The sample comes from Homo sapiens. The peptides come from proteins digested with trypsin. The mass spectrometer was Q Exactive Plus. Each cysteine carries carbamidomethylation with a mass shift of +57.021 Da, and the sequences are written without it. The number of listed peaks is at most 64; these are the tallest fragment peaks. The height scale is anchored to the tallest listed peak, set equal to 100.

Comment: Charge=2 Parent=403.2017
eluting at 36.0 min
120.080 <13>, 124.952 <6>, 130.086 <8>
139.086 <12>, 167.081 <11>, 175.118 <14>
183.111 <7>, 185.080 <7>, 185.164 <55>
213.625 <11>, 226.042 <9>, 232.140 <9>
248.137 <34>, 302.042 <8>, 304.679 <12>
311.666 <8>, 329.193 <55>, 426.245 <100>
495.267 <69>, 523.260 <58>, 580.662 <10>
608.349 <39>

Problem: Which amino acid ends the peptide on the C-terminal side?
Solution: R, that is, arginine.

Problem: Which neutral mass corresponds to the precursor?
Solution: The expression (m/z − 1.00728) × 2 evaluates to 804.389 Da.

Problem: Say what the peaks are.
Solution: y1 = 175.118, y2 = 232.140, y3 = 329.193, y4 = 426.245, y4 2+ = 213.625, y5-H3PO4 = 495.267, y5-H3PO4 2+ = 248.137, y6-H3PO4 = 608.349, y6-H3PO4 2+ = 304.679, a2 = 185.164

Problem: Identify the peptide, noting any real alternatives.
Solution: VLS(+79.97)PPGR
How sure: 0.99

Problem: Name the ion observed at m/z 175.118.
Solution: The signal at m/z 175.118 corresponds to y1, namely the last residue (R), charge 1+.

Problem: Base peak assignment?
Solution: The annotation at m/z 426.245 is y4, which stands for the last 4 residues (PPGR), charge 1+.

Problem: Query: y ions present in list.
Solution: y1, y2, y3 and y4.

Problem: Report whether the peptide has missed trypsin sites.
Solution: No.